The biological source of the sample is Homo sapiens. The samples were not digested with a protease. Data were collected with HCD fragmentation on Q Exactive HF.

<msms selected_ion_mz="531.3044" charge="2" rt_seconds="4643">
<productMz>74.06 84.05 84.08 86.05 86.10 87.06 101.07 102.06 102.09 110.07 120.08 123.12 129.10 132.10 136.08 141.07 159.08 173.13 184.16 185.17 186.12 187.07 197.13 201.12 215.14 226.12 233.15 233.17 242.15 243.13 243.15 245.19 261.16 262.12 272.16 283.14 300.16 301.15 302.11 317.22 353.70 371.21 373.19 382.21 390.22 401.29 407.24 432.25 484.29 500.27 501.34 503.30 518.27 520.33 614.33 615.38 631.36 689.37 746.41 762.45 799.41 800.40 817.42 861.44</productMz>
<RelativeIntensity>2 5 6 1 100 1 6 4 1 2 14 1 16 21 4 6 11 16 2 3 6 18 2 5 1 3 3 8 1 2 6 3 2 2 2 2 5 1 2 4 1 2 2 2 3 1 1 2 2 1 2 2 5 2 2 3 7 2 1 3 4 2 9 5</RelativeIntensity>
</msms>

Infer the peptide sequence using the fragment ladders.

With a charge of 2+, the precursor at m/z 531.3044 amounts to 1060.594 Da as a neutral molecule.

y ladder from the C-terminus, baseline water + proton = 19.018:
y1 132.10: +113.08 = L/I
y2 245.19: +113.09 = L/I
y4 501.34: +256.15 = a gap, perhaps K + Q
y5 615.38: +114.04 = N
y6 762.45: +147.07 = F
Interval from the last y ion to the full peptide (MH+): 299.15 = a gap, perhaps L/I + W

b ions in order from the N-terminus, measured from a proton (1.007):
b(n) 187.07: +186.06 = a gap, perhaps W, or A + D, or E + G
b(n) 300.16: +113.09 = L/I
b(n) 689.37: +389.21 = an unassigned stretch
b(n) 817.42: +128.05 = Q
The last b ion falls 226.17 short of MH+ minus water, which corresponds to a mass that would fit L/I + L/I

The complement of y 501.34 lies 128.10 from b 689.37: K

Reading, N- to C-terminus: <gap 186.06>LFNKQLL (unresolved stretches are given as masses). L = Leu or Ile.

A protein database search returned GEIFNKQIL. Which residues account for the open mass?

186.06: GE, 186.064 by calculation
Calculated mass 1060.592 Da; observed 1060.594 Da.

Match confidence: firm
Peak annotations:
immonium E-H2O 84.05
immonium K-NH3 84.08
immonium L/I 86.10
immonium N 87.06
immonium Q 101.07
immonium E 102.06
immonium F 120.08
y1 132.10
a2 159.08
b2 187.07
int. EI-CO 215.14
int. IF-CO 233.17
int. QI 242.15
int. EI 243.13
int. NK 243.15
y2 245.19
int. IF 261.16
int. FN 262.12
a3 272.16
b3 300.16
int. NKQ 371.21
int. FNK 390.22
int. NKQI 484.29
y4 501.34
int. IFNK 503.30
int. FNKQ 518.27
y5 615.38
b6 689.37
y6 762.45
b7-H2O 799.41
b7-NH3 800.40
b7 817.42